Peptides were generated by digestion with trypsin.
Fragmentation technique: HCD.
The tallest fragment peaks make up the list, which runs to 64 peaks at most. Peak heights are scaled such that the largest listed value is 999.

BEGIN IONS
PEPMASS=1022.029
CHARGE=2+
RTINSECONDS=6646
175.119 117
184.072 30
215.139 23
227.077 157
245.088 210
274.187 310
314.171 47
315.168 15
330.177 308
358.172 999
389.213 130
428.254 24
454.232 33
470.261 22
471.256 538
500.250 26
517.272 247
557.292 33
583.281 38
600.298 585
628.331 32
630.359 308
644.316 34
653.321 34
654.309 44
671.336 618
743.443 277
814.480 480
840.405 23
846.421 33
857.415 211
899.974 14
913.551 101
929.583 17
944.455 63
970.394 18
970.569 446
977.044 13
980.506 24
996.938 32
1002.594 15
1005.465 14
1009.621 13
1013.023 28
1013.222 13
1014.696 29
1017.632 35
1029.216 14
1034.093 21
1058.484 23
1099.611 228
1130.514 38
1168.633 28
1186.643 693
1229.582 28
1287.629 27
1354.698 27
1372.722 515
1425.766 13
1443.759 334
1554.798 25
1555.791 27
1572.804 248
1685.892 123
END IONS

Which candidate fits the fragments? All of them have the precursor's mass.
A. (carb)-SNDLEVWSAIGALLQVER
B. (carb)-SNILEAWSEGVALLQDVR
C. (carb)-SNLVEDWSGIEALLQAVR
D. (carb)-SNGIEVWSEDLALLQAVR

B ((carb)-SNILEAWSEGVALLQDVR).

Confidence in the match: 0.99
Identified fragments: 175.119 y1 | 227.077 b2-H2O | 245.088 b2 | 274.187 y2 | 314.171 internal LEA | 330.177 a3 | 358.172 b3 | 389.213 y3 | 454.232 b4-NH3 | 470.261 internal NILE | 471.256 b4 | 500.250 y4-NH3 | 517.272 y4 | 600.298 b5 | 630.359 y5 | 653.321 b6-H2O | 654.309 b6-NH3 | 671.336 b6 | 743.443 y6 | 814.480 y7 | 857.415 b7 | 913.551 y8 | 944.455 b8 | 970.569 y9 | 1013.023 parent-H2O 2+ | 1099.611 y10 | 1130.514 b10 | 1168.633 y11-H2O | 1186.643 y11 | 1229.582 b11 | 1372.722 y12 | 1443.759 y13 | 1554.798 y14-H2O | 1555.791 y14-H2O isotope | 1572.804 y14 | 1685.892 y15